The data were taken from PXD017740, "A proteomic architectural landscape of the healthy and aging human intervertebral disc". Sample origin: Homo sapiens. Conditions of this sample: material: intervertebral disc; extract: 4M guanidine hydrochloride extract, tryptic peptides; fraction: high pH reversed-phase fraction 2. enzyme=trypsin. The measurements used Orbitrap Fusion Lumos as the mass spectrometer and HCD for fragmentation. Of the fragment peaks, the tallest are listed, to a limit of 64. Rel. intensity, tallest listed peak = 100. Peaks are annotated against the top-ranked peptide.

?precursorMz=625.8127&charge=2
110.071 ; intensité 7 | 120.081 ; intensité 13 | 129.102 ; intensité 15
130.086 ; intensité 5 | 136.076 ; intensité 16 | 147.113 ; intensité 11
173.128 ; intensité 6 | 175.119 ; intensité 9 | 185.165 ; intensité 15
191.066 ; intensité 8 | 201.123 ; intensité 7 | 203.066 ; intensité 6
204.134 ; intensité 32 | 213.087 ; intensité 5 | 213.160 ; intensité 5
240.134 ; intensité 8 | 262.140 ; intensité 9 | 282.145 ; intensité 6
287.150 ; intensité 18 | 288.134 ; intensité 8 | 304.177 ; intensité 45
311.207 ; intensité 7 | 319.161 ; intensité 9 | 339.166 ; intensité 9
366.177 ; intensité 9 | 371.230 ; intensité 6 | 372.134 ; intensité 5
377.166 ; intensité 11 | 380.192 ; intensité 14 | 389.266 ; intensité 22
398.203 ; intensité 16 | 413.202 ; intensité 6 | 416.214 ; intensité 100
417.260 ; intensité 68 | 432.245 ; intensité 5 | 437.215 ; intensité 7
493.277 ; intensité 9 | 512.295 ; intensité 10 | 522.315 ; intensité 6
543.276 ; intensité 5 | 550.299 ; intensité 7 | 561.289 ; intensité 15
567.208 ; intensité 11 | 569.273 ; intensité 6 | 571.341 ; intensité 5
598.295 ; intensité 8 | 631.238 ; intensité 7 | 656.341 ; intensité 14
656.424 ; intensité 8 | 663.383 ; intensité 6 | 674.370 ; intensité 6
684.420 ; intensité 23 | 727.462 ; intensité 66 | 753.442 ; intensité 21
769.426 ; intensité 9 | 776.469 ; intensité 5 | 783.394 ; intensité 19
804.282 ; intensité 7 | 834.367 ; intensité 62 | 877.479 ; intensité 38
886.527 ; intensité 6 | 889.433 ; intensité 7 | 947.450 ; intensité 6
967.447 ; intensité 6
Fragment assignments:
120.081  imm(F)
129.102  y1-H2O
130.086  y1-NH3
147.113  y1
204.134  y2
213.087  internal PD
287.150  b2-NH3
304.177  b2
319.161  y3
389.266  a3
398.203  y4-H2O
416.214  y4
417.260  b3
543.276  y10-H2O(2+)
567.208  y5
571.341  b5
631.238  internal PGLC(triox)PD
656.424  a6
684.420  b6
834.367  y8
947.450  y9
Best candidate: FRIPGLC(triox)PDGK - probable, 90%
Formula: C54H87N15O17S
Monoisotopic mass: 1249.6125 Da
Error: -1.3 ppm
Taxon: Homo sapiens
Neutral mass: 1249.611 Da